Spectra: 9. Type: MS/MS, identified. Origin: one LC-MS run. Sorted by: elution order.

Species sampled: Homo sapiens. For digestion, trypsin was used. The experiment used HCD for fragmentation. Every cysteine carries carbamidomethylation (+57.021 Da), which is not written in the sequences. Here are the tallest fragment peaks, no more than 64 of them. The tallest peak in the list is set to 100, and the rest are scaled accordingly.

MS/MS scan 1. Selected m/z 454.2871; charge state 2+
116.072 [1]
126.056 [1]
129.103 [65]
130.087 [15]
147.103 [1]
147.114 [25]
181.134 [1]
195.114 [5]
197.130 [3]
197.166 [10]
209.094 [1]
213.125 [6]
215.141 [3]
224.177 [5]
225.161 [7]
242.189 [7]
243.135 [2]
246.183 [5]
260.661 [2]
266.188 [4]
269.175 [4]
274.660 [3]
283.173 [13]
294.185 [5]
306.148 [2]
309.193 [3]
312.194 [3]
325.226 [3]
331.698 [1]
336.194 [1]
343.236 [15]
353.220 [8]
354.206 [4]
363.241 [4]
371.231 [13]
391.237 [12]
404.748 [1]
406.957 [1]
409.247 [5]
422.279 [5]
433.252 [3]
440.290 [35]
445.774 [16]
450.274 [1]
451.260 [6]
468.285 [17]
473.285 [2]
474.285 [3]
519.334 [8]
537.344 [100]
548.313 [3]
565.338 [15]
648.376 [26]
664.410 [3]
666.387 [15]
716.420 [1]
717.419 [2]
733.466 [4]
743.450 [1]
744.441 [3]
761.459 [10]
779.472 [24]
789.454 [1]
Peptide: KLEPPPVK (secure, 99%)
Share of listed intensity explained: 87% | Backbone bonds with an ion: 7 of 7 | Species: Homo sapiens
Annotated peaks:
147.114	y1 +K
246.183	y2 +V
343.236	y3 +P
440.290	y4 +P
537.344	y5 +P
269.175	y5++
666.387	y6 +E
779.472	y7 +L
242.189	b2 +KL
371.231	b3 +E
468.285	b4 +P
565.338	b5 +P
283.173	b5++
331.698	b6++ +P
761.459	b7 +V
129.103	y1-H2O
130.087	y1-NH3
325.226	y3-H2O
422.279	y4-H2O
260.661	y5-NH3++
648.376	y6-H2O
224.177	b2-H2O
225.161	b2-NH3
353.220	b3-H2O
354.206	b3-NH3
450.274	b4-H2O
451.260	b4-NH3
548.313	b5-NH3
274.660	b5-NH3++
743.450	b7-H2O
744.441	b7-NH3
733.466	a7
445.774	precursor-NH3++
195.114	int PP
197.130	int PV
215.141	int LE-CO
243.135	int LE
294.185	int PPV
391.237	int PPPV

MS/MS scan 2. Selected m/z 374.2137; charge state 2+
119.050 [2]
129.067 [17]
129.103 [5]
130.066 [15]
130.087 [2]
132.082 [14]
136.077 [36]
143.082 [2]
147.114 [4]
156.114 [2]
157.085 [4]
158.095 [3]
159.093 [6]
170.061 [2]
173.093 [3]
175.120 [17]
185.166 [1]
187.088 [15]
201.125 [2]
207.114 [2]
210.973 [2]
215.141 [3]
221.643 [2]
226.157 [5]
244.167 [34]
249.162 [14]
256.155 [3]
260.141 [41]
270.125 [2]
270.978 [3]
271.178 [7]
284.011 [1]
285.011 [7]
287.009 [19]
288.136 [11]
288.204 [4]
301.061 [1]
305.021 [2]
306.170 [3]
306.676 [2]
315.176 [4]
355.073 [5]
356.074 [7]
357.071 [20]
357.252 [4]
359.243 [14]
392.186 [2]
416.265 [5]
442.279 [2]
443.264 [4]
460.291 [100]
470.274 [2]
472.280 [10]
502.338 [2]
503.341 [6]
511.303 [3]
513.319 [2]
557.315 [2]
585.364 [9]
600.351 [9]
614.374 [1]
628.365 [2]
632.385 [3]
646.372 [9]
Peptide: TWTALR (secure, 99%)
Share of listed intensity explained: 42% | Backbone bonds with an ion: 5 of 5 | Species: Homo sapiens
Annotated peaks:
175.120	y1 +R
288.204	y2 +L
359.243	y3 +A
460.291	y4 +T
646.372	y5 +W
288.136	b2 +TW
158.095	y1-NH3
271.178	y2-NH3
442.279	y4-H2O
443.264	y4-NH3
221.643	y4-H2O++
628.365	y5-H2O
315.176	y5-NH3++
270.125	b2-H2O
260.141	a2
173.093	int TA
159.093	imm. W

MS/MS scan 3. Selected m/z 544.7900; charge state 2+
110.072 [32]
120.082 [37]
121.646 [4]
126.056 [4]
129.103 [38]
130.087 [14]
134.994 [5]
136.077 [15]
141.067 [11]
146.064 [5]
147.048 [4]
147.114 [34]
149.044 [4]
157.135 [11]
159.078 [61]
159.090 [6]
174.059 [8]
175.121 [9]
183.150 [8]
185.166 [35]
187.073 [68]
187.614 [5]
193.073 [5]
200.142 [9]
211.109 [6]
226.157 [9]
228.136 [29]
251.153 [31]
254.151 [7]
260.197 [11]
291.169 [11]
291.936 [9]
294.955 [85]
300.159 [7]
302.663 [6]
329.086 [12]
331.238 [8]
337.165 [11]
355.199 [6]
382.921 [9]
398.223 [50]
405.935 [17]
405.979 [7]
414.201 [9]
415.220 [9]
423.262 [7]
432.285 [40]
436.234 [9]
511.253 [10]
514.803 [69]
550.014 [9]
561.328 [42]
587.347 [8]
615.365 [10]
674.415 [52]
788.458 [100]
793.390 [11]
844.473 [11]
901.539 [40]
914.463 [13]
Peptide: DALNIETAIK picked at isotope +1 (probable, 90%)
Share of listed intensity explained: 47% | Backbone bonds with an ion: 8 of 9
Annotated peaks:
147.114	y1 +K
260.197	y2 +I
331.238	y3 +A
432.285	y4 +T
561.328	y5 +E
674.415	y6 +I
788.458	y7 +N
901.539	y8 +L
187.073	b2 +DA
300.159	b3 +L
414.201	b4 +N
129.103	y1-H2O
130.087	y1-NH3
159.078	a2
200.142	int LN-CO
228.136	int LN
415.220	int IETA

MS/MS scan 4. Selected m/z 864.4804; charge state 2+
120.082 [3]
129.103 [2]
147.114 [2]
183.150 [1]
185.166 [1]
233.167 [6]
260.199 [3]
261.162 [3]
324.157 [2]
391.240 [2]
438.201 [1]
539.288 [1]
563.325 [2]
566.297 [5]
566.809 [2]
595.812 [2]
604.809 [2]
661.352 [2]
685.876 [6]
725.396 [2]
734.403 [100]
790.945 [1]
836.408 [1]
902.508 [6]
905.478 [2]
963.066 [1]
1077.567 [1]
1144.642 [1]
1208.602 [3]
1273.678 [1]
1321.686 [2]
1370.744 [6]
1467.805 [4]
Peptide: FLPPENKPLETAMLK (secure, 99%)
Share of listed intensity explained: 87% | Backbone bonds with an ion: 9 of 14 | Species: Homo sapiens
Annotated peaks:
147.114	y1 +K
260.199	y2 +L
391.240	y3 +M
563.325	y5 +TA
902.508	y8 +PLE
1144.642	y10 +NK
1370.744	y12 +PE
685.876	y12++
1467.805	y13 +P
734.403	y13++
790.945	y14++ +L
261.162	b2 +FL
129.103	y1-H2O
725.396	y13-H2O++
566.297	b5-H2O
233.167	a2
324.157	int PPE
438.201	int PPEN
120.082	imm. F

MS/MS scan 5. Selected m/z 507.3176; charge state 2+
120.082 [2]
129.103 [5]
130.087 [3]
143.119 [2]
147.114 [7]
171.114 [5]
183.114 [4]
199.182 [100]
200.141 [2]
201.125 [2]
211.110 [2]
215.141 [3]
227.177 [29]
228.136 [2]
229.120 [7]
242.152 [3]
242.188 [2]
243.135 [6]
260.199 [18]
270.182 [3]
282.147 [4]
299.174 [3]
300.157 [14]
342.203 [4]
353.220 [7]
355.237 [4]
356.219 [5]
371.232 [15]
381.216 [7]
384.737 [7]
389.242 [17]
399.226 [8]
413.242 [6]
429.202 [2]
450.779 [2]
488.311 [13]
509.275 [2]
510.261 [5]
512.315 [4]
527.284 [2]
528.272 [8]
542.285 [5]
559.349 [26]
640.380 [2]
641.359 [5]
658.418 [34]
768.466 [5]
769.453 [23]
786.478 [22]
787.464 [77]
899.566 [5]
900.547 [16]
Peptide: IIQ[+0.9840]VAVELK (probable, 95%)
Share of listed intensity explained: 80% | Backbone bonds with an ion: 8 of 8 | Species: Homo sapiens
Annotated peaks:
147.114	y1 +K
260.199	y2 +L
389.242	y3 +E
488.311	y4 +V
559.349	y5 +A
658.418	y6 +V
787.464	y7 +Q[+0.9840]
900.547	y8 +I
450.779	y8++
227.177	b2 +II
356.219	b3 +Q[+0.9840]
129.103	y1-H2O
130.087	y1-NH3
242.188	y2-H2O
371.232	y3-H2O
769.453	y7-H2O
199.182	a2
143.119	int VA-CO
171.114	int VA
201.125	int Q[+0.9840]V-CO
215.141	int IQ[+0.9840]-CO
229.120	int Q[+0.9840]V
243.135	int IQ[+0.9840]
270.182	int VAV
300.157	int Q[+0.9840]VA
342.203	int IQ[+0.9840]V
399.226	int Q[+0.9840]VAV
413.242	int IQ[+0.9840]VA

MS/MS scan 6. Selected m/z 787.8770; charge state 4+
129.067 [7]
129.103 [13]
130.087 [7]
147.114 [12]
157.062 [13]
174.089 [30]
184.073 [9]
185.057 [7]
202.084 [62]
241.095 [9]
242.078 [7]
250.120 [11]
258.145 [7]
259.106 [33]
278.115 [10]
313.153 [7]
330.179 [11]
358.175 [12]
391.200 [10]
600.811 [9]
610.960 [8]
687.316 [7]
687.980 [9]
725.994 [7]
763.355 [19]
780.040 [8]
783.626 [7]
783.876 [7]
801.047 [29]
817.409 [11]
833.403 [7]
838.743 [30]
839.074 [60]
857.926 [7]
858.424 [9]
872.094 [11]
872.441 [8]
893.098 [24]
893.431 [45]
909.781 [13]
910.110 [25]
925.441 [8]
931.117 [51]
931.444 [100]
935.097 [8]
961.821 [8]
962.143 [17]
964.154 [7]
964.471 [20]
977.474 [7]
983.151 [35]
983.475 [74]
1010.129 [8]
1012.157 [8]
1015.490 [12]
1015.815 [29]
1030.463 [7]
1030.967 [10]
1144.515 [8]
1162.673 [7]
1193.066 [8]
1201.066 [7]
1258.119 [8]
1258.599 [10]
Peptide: NSGVNYLILDDDDRERPWEPAAAQM[+15.9949]EK (probable, 90%)
Share of listed intensity explained: 65% | Backbone bonds with an ion: 12 of 26 | Species: Homo sapiens
Annotated peaks:
147.114	y1 +K
857.926	y14++
1030.463	y17++ +DDD
687.316	y17+++
1144.515	y19++ +LD
1201.066	y20++ +I
801.047	y20+++
838.743	y21+++ +L
893.098	y22+++ +Y
931.117	y23+++ +N
983.151	y25+++ +GV
1012.157	y26+++ +S
202.084	b2 +NS
259.106	b3 +G
358.175	b4 +V
1193.066	b20++
129.103	y1-H2O
130.087	y1-NH3
258.145	y2-H2O
184.073	b2-H2O
185.057	b2-NH3
241.095	b3-H2O
242.078	b3-NH3
174.089	a2
330.179	a4
783.626	precursor-NH3++++
250.120	int NY-CO
278.115	int NY
391.200	int NYL
783.876	precursor-NH3++++ isotope
839.074	y21+++ isotope
858.424	y14++ isotope
893.431	y22+++ isotope
931.444	y23+++ isotope
1030.967	y17++ isotope

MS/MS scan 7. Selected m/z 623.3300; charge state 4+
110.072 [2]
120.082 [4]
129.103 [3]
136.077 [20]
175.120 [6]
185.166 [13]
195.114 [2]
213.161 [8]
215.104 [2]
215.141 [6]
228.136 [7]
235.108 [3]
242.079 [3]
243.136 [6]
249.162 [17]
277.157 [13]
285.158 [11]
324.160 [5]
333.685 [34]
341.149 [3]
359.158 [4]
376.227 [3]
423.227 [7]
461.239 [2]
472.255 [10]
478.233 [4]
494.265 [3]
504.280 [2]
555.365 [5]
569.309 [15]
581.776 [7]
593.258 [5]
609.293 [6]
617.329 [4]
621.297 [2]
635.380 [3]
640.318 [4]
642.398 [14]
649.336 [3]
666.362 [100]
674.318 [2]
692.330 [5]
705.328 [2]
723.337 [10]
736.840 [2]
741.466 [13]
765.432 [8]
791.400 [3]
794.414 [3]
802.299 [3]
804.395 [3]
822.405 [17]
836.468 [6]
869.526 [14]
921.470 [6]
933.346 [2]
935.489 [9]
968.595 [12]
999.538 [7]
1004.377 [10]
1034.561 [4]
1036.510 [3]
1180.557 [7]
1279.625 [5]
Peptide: VLPPEVADGGVVDSGVYAVPPPAER (probable, 90%)
Share of listed intensity explained: 55% | Backbone bonds with an ion: 11 of 24 | Species: Homo sapiens
Annotated peaks:
175.120	y1 +R
472.255	y4 +PAE
569.309	y5 +P
285.158	y5++
666.362	y6 +P
333.685	y6++
765.432	y7 +V
836.468	y8 +A
999.538	y9 +Y
213.161	b2 +VL
635.380	b6
935.489	b10
1034.561	b11 +V
649.336	y6-NH3
185.166	a2
195.114	int PP
215.104	int VD
235.108	int YA
324.160	int PPE
359.158	int VDSG
423.227	int PPEV
494.265	int PPEVA
609.293	int PPEVAD
136.077	imm. Y

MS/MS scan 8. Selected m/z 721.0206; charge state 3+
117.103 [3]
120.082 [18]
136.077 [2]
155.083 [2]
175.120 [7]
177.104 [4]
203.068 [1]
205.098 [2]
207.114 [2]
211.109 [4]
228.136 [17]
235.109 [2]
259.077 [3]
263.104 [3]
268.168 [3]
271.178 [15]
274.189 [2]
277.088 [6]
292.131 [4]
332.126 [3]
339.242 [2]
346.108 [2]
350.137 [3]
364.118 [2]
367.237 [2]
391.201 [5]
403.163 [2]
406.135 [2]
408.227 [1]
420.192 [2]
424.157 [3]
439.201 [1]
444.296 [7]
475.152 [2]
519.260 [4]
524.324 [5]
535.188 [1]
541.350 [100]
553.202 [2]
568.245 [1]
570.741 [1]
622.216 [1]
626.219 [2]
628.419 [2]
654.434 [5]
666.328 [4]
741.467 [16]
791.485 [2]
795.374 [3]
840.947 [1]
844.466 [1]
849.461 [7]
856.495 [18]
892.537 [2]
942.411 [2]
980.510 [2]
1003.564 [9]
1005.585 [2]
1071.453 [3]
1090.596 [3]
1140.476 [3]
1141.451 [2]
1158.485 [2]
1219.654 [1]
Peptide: VQYQFEM[+15.9949]ESFDSIPGLVR (secure, 99%)
Share of listed intensity explained: 88% | Backbone bonds with an ion: 15 of 17 | Species: Homo sapiens
Annotated peaks:
175.120	y1 +R
274.189	y2 +V
444.296	y4 +GL
541.350	y5 +P
271.178	y5++
654.434	y6 +I
741.467	y7 +S
856.495	y8 +D
1003.564	y9 +F
1090.596	y10 +S
228.136	b2 +VQ
391.201	b3 +Y
519.260	b4 +Q
666.328	b5 +F
795.374	b6 +E
942.411	b7 +M[+15.9949]
1071.453	b8 +E
1158.485	b9 +S
524.324	y5-NH3
211.109	b2-NH3
1140.476	b9-H2O
1141.451	b9-NH3
155.083	int PG
203.068	int DS
207.114	int SF-CO
235.109	int SF
259.077	int EM[+15.9949]-H2O
263.104	int FD
268.168	int IPG
277.088	int EM[+15.9949]
292.131	int QY
332.126	int SFD-H2O
346.108	int M[+15.9949]ES-H2O
350.137	int SFD
364.118	int M[+15.9949]ES
367.237	int PGLV
420.192	int QYQ
424.157	int FEM[+15.9949]
439.201	int YQF
553.202	int FEM[+15.9949]E
568.245	int YQFE
120.082	imm. F
136.077	imm. Y

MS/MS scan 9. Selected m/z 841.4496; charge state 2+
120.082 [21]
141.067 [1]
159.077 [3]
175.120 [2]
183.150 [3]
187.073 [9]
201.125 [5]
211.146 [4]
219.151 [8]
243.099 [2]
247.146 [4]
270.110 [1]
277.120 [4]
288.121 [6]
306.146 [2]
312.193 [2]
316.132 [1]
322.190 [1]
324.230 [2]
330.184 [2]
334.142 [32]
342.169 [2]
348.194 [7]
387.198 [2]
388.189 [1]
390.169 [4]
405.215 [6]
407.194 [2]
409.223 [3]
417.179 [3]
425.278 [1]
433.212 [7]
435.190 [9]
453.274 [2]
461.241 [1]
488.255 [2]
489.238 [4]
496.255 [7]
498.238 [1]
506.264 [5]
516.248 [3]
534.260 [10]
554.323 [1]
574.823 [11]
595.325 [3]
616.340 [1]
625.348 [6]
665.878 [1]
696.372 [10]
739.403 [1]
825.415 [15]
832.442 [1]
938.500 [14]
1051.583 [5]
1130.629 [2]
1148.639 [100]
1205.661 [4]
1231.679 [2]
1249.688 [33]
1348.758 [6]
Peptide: GEFVTPLLETVSSFR (secure, 99%)
Share of listed intensity explained: 89% | Backbone bonds with an ion: 13 of 14 | Species: Homo sapiens
Annotated peaks:
175.120	y1 +R
322.190	y2 +F
409.223	y3 +S
496.255	y4 +S
595.325	y5 +V
696.372	y6 +T
825.415	y7 +E
938.500	y8 +L
1051.583	y9 +L
1148.639	y10 +P
574.823	y10++
1249.688	y11 +T
625.348	y11++
1348.758	y12 +V
187.073	b2 +GE
334.142	b3 +F
433.212	b4 +V
534.260	b5 +T
461.241	y8-NH3++
1130.629	y10-H2O
1231.679	y11-H2O
616.340	y11-H2O++
665.878	y12-H2O++
316.132	b3-H2O
516.248	b5-H2O
159.077	a2
306.146	a3
405.215	a4
506.264	a5
832.442	precursor-H2O++
183.150	int PL-CO
201.125	int VT
211.146	int PL
219.151	int FV-CO
247.146	int FV
277.120	int EF
312.193	int TPL
324.230	int PLL
330.184	int FVT-H2O
348.194	int FVT
425.278	int TPLL
453.274	int PLLE
554.323	int PLLET
120.082	imm. F